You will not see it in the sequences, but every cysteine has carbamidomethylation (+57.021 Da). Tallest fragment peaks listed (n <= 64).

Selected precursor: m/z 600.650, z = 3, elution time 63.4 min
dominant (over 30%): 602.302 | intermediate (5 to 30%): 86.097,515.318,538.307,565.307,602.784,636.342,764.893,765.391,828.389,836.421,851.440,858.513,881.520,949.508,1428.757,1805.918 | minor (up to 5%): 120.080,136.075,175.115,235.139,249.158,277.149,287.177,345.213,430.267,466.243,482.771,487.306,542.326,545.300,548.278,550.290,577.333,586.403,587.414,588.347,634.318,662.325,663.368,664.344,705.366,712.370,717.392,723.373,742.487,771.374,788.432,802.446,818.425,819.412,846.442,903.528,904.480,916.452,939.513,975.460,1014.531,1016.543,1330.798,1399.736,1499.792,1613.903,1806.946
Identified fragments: y5 550.290, y6 +N 664.344, y7 +T 765.391, y8 +A 836.421, y9 +L 949.508, b4 466.243, b5 +V 565.307, b6 +A 636.342, b7 +S 723.373, b8 +Q 851.440, b9²⁺ +L 482.771, y8-H2O 818.425, y8-NH3 819.412, b5-NH3 548.278, b7-H2O 705.366, L/I immonium 86.097, F immonium 120.080
Best candidate: HLNTVASQLATNAQGFK (confidence 99%)
Modified residues: none; Molecular formula: C78H126N24O25; Calculated mass: 1798.9326 Da; Bonds covered: 9 of 16; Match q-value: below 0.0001; Taxon: Pseudomonas fluorescens; Neutral mass: 1798.928 Da; Order not fixed by the main ion series: H1-T4, A13-K17

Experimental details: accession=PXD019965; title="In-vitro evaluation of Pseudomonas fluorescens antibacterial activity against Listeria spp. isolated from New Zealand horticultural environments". Sample from Pseudomonas fluorescens. Sample conditions: material: cells; medium: BHI broth; time: 24 h growth; extract: whole-cell lysate, tryptic digest. Digested with trypsin. The experiment used TripleTOF 6600 as its mass spectrometer.